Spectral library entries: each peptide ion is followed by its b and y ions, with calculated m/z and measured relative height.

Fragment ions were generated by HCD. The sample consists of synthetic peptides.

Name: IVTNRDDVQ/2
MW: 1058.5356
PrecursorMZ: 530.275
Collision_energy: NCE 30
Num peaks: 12
147.076 53 y_1
213.160 24 b_2
246.145 4 y_2
314.207 2 b_3
407.706 4 b_7^2
424.199 2 y_7^2
584.352 2 b_5
746.343 7 y_6
814.405 24 b_7
847.390 100 y_7
913.474 25 b_8
946.459 11 y_8

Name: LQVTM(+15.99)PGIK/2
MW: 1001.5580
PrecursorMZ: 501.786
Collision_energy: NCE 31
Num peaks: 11
147.113 5 y_1
242.150 66 b_2
317.218 2 y_3
331.681 3 y_6^2
341.218 4 b_3
414.271 49 y_4
445.244 3 y_8^2
561.307 7 y_5
662.354 42 y_6
761.423 100 y_7
889.481 12 y_8

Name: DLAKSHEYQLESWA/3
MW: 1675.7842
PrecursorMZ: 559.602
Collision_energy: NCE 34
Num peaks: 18
229.118 100 b_2
276.134 36 y_2
300.155 24 b_3
326.674 6 b_6^2
363.166 4 y_3
391.196 18 b_7^2
428.250 4 b_4
472.727 17 b_8^2
536.757 76 b_9^2
593.299 35 b_10^2
605.293 1 y_5
652.341 8 b_6
657.820 22 b_11^2
701.336 15 b_12^2
781.384 12 b_7
944.447 12 b_8
1072.506 13 b_9
1185.590 3 b_10

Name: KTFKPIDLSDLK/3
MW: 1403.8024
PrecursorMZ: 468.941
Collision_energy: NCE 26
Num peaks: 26
147.113 20 y_1
230.150 2 b_2
260.197 100 y_2
301.687 2 b_5^2
358.229 4 b_6^2
375.224 2 y_3
377.218 5 b_3
415.742 7 b_7^2
450.755 11 y_8^2
462.256 9 y_4
472.284 5 b_8^2
505.313 7 b_4
514.803 10 y_9^2
515.800 3 b_9^2
573.314 57 b_10^2
575.340 11 y_5
588.337 7 y_10^2
629.856 4 b_11^2
638.861 38 y_11^2
690.367 20 y_6
715.450 2 b_6
803.451 3 y_7
830.477 2 b_7
900.504 25 y_8
1028.599 2 y_9
1145.620 2 b_10

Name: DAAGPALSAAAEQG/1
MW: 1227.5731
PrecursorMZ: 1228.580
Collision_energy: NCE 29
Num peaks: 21
187.071 4 b_2
204.098 11 y_2
315.130 12 b_4
333.140 10 y_3
404.178 7 y_4
412.183 17 b_5
475.215 7 y_5
483.220 49 b_6
546.252 8 y_6
596.304 100 b_7
633.284 19 y_7
683.336 47 b_8
746.368 11 y_8
754.373 54 b_9
825.410 88 b_10
896.447 63 b_11
914.458 19 y_10
971.479 27 y_11
1025.490 29 b_12
1042.516 11 y_12
1153.548 12 b_13

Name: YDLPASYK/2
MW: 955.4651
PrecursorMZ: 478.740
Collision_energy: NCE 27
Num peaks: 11
147.113 3 y_1
279.098 66 b_2
283.153 8 y_5^2
310.176 5 y_2
339.695 6 y_6^2
392.182 6 b_3
397.208 9 y_3
468.245 9 y_4
565.298 100 y_5
678.382 48 y_6
793.409 34 y_7

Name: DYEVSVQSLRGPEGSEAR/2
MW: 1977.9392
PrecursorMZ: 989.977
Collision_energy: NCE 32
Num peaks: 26
175.119 27 y_1
246.156 48 y_2
279.098 19 b_2
375.199 1 y_3
408.140 31 b_3
462.231 2 y_4
507.209 6 b_4
519.252 27 y_5
536.281 2 y_10^2
579.797 2 y_11^2
594.241 4 b_5
643.826 3 y_12^2
693.360 4 y_13^2
736.876 3 y_14^2
745.348 7 y_7
786.410 21 y_15^2
802.369 22 y_8
850.932 3 y_16^2
908.400 2 b_8
932.463 100 y_17^2
1071.554 1 y_10
1177.585 7 b_10
1234.606 3 b_11
1460.702 10 b_13
1733.798 10 b_16
1804.835 4 b_17

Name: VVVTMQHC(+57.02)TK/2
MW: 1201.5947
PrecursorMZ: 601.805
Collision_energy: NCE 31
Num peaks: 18
147.113 6 y_1
199.144 79 b_2
248.160 5 y_2
298.213 10 b_3
399.260 6 b_4
402.678 5 y_6^2
408.191 13 y_3
453.202 30 y_7^2
502.736 64 y_8^2
545.250 26 y_4
552.270 19 y_9^2
658.359 1 b_6
673.309 19 y_5
795.418 1 b_7
804.349 32 y_6
905.397 80 y_7
1004.465 100 y_8
1103.534 5 y_9

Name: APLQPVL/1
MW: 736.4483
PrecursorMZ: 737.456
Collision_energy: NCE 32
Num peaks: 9
169.097 34 b_2
231.170 11 y_2
282.181 36 b_3
328.223 51 y_3
410.240 100 b_4
456.282 10 y_4
507.293 4 b_5
606.361 10 b_6
666.419 6 y_6

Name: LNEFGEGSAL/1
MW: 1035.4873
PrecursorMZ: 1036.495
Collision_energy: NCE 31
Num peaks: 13
203.139 12 y_2
228.134 64 b_2
290.171 8 y_3
347.193 7 y_4
357.177 100 b_3
504.245 14 b_4
533.257 33 y_6
561.267 11 b_5
680.325 20 y_7
690.309 19 b_6
747.331 8 b_7
834.363 10 b_8
905.400 9 b_9

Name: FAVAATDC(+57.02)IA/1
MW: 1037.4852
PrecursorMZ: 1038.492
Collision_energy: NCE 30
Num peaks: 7
219.113 84 b_2
318.181 100 b_3
363.170 26 y_3
389.218 58 b_4
460.255 68 b_5
676.330 21 b_7
836.361 20 b_8

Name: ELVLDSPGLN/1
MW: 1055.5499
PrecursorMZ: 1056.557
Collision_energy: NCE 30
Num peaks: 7
243.134 26 b_2
342.202 3 b_3
400.219 3 y_4
455.286 4 b_4
487.251 100 y_5
570.313 4 b_5
602.278 16 y_6